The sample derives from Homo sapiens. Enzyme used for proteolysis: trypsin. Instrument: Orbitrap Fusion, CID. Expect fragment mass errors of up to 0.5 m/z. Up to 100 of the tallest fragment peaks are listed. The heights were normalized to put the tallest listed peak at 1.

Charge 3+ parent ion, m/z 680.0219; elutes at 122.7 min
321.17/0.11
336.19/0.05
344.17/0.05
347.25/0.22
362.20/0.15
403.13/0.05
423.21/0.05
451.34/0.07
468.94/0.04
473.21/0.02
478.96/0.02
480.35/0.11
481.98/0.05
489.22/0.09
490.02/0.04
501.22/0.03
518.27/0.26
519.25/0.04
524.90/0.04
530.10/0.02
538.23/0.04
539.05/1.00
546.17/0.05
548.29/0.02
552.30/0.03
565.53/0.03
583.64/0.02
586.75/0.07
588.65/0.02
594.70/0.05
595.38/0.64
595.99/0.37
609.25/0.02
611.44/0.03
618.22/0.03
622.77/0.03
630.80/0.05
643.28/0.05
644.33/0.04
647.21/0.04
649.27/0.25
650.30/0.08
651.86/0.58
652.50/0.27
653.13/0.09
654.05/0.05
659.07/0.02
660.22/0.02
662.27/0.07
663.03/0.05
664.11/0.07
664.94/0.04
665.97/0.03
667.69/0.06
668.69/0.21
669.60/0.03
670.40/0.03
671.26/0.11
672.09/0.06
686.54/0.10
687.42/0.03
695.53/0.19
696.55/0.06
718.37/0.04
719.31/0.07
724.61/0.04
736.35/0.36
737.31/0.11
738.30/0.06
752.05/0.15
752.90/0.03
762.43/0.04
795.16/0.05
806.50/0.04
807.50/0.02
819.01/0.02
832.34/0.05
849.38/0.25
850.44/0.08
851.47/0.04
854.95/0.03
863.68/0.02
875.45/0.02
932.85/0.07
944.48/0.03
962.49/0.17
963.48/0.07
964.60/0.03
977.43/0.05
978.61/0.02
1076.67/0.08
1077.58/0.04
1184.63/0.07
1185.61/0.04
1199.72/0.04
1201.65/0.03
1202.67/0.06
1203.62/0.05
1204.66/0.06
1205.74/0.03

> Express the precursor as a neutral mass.
A neutral mass of 2037.044 Da follows from (m/z − 1.00728) × 3.

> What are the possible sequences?
- [+304.2071]-QISETNVILSMDNNR 0.99

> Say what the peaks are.
403.13 -> y3, 518.27 -> y4, 649.27 -> y5, 736.35 -> y6, 849.38 -> y7, 962.49 -> y8, 762.43 -> b4, 1076.67 -> b7, 539.05 -> b7++, 595.38 -> b8++, 651.86 -> b9++, 695.53 -> b10++, 719.31 -> y6-NH3, 686.54 -> b10-H2O++, 752.05 -> b11-H2O++, 519.25 -> y4 isotope, 650.30 -> y5 isotope, 737.31 -> y6 isotope, 850.44 -> y7 isotope, 963.48 -> y8 isotope, 1077.58 -> b7 isotope

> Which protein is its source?
Keratin, type II cytoskeletal 1 (KRT1, P04264), residues 329 to 343.

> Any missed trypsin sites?
Missed sites: 0.

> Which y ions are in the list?
y3, y4, y5, y6, y7 and y8.

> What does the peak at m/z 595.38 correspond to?
The ion b8++ gives the peak at m/z 595.38; it corresponds to the first 8 residues (QISETNVI), charge 2+.